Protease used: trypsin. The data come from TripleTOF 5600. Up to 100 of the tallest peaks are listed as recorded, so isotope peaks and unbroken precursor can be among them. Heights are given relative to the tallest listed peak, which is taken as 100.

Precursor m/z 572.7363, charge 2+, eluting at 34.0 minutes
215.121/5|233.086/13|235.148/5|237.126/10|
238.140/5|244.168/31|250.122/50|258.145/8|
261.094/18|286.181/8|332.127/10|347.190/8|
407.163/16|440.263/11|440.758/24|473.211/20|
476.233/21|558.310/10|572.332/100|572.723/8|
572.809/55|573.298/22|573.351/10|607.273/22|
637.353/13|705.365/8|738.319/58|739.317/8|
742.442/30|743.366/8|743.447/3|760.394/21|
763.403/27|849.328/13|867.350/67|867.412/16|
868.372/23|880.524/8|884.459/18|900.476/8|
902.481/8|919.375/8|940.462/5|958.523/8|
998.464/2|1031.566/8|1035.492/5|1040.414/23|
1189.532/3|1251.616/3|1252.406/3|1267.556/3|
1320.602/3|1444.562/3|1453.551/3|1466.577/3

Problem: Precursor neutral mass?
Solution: The value is 1143.458 Da, the product of (m/z − 1.00728) and 2.

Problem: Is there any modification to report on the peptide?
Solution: Nope.

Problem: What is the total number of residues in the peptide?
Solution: Peptide length = 9 residues.

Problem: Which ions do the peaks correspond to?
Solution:
| m/z | ion |
|---|---|
| 347.190 | y3 +AEK |
| 476.233 | y4 +E |
| 607.273 | y5 +M |
| 738.319 | y6 +M |
| 867.350 | y7 +E |
| 407.163 | b3 +NYE |
| 258.145 | y2-H2O |
| 849.328 | y7-H2O |
| 250.122 | a2 |
| 332.127 | int(MEA) |
| 739.317 | y6 isotope |

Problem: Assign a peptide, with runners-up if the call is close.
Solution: {"NYEMMEAEK": 0.99}

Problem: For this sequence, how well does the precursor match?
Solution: The calculated m/z is 572.7361, so the error is +0.3 ppm.

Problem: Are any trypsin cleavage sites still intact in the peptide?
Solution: Count: 0.

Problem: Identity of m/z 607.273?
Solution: The ion observed at m/z 607.273 is y5. It represents the last 5 residues (MEAEK), charge 1+.

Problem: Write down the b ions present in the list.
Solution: b3.